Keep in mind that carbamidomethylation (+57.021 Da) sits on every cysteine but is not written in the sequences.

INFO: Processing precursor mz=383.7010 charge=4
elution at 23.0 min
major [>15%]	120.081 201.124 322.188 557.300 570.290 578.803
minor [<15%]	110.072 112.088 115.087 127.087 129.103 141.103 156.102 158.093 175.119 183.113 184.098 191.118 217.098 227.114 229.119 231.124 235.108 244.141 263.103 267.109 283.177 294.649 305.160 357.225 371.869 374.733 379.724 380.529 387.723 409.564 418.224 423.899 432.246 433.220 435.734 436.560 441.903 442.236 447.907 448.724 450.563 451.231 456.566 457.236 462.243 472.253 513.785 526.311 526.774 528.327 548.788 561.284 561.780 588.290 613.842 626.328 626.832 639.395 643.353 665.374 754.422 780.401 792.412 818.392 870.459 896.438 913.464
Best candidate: unidentified

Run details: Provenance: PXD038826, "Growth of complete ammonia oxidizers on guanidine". Taxonomy: Candidatus Nitrospira inopinata. Enzymatic digestion was performed using trypsin. Setup: Q Exactive HF, HCD.